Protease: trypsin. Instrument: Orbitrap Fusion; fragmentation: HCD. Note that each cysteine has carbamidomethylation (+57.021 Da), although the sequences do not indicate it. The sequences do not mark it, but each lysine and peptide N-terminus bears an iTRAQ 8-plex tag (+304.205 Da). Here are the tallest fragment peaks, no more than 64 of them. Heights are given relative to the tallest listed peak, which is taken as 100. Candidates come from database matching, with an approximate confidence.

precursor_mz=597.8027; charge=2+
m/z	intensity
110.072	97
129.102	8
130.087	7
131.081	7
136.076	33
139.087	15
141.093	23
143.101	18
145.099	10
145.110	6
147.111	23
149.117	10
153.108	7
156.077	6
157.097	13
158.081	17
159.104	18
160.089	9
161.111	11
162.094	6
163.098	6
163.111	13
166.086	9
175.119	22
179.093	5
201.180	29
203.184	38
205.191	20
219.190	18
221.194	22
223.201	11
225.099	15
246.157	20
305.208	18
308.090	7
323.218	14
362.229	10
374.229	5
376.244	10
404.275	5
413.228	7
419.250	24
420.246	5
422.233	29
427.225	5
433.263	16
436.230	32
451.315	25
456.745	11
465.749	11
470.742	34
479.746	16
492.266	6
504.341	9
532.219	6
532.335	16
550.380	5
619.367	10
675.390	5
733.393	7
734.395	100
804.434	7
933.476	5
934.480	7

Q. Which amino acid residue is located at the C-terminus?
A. F (phenylalanine).

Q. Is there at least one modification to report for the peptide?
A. No.

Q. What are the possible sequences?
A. {"GGISDHSAF": "firm"}

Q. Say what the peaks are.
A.
110.07 → imm H
166.09 → y(1)
362.23 → b(1)
419.25 → b(2)
427.23 → b(6)-18(2+)
436.23 → b(6)(2+)
470.74 → b(7)-18(2+)
479.75 → b(7)(2+)
504.34 → a(3)
532.34 → b(3)
619.37 → b(4)
734.40 → b(5)

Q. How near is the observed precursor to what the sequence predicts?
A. Theoretical m/z 597.8065; mass error -6.3 ppm.